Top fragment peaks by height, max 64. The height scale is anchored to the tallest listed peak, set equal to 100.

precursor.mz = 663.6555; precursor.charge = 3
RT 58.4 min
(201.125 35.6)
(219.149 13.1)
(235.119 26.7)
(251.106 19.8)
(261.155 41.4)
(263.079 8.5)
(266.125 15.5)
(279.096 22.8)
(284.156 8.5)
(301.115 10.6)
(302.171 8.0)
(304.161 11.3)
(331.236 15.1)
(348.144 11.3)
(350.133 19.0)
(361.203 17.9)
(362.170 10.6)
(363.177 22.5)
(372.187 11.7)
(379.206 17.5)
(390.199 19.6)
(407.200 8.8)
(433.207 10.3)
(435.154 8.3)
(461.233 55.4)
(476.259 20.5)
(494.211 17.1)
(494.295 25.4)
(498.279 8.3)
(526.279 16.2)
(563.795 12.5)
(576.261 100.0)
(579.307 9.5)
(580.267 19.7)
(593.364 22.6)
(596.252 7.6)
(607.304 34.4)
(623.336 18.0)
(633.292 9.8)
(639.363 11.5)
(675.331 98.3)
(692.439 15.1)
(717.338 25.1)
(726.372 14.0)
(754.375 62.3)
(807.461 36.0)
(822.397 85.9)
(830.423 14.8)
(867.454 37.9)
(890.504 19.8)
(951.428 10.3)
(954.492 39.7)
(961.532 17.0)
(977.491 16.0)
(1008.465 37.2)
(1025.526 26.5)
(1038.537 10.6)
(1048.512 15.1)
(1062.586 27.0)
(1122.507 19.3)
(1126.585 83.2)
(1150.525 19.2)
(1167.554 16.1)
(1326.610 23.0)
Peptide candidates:
  MPHQLFINGEFVDAEGGK - 99%
Modified residues: none
Monoisotopic mass: 1987.9462 Da
Mass error: -0.8 ppm
Explained intensity: 56%
Bonds covered: 12 of 17
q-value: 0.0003
Fragment matches: y3 = 261.155 | y4 = 390.199 | y5 = 461.233 | y6 = 576.261 | y7 = 675.331 | y8 = 822.397 | y9 = 951.428 | y10 = 1008.465 | y11 = 1122.507 | b4 = 494.211 | b5 = 607.304 | b6 = 754.375 | b7 = 867.454 | b9 = 1038.537 | b10 = 1167.554 | y4-H2O = 372.187 | b3-H2O = 348.144 | b10-NH3 = 1150.525 | a5 = 579.307 | a6 = 726.372 | int PH = 235.119 | int HQ = 266.125 | int NGE = 301.115 | int FVD = 362.170 | int PHQ = 363.177 | int HQL = 379.206 | int GEFV = 433.207 | int PHQL = 476.259 | int HQLF = 526.279

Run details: Sample organism: Oncorhynchus mykiss. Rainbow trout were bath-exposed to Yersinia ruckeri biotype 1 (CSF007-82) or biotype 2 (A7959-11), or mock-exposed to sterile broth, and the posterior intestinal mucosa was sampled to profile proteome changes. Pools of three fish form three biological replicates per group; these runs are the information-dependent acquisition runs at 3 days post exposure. The sample: material: posterior intestinal mucosa; treatment: Yersinia ruckeri biotype 2 (A7959-11) bath exposure; time: 3 days post exposure; extract: FASP tryptic digest. The peptides result from digestion with trypsin. The instrument used was TripleTOF 5600.